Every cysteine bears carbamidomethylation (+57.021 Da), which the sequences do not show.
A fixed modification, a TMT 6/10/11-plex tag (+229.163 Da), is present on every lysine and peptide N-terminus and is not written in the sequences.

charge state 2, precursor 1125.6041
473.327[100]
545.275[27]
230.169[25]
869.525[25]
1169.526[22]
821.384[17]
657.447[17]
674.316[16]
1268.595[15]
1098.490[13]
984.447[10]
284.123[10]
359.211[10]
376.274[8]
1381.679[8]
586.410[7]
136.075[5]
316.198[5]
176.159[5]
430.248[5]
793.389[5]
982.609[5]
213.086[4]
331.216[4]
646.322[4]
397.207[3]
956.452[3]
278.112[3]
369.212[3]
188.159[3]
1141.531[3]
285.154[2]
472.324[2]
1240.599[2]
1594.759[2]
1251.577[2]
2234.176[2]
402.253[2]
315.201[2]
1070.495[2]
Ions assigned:
m/z 376.274: y1
m/z 473.327: y2
m/z 586.410: y3
m/z 657.447: y4
m/z 869.525: y6
m/z 982.609: y7
m/z 359.211: b1
m/z 430.248: b2
m/z 545.275: b3
m/z 674.316: b4
m/z 821.384: b5
m/z 984.447: b6
m/z 1098.490: b7
m/z 1169.526: b8
m/z 1268.595: b9
m/z 1381.679: b10
m/z 1251.577: b9-NH3
m/z 331.216: a1
m/z 402.253: a2
m/z 646.322: a4
m/z 793.389: a5
m/z 956.452: a6
m/z 1070.495: a7
m/z 1141.531: a8
m/z 1240.599: a9
m/z 213.086: internal PD
m/z 278.112: internal YN
m/z 284.123: internal PDA
m/z 285.154: internal NAV
m/z 397.207: internal IPDA
m/z 136.075: imm(Y)
m/z 230.169: whole tag
Sequence: EADEFYNAVIPDALPK (firm)
PTMs: only the fixed ones
Elemental formula: C98[13C]8H162N20[15N]2O31
Calculated mass: 2249.1985 Da
Error: -2.2 ppm
Matched intensity: 95%
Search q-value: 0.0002
Taxon: Nematostella vectensis
Observed mass: 2249.194 Da

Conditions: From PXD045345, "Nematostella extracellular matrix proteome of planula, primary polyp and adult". The sample analysed here came from Nematostella vectensis. Recorded for this sample: material: decellularized mesoglea (extracellular matrix). Proteins were cut into peptides with trypsin. Instrument: Q Exactive.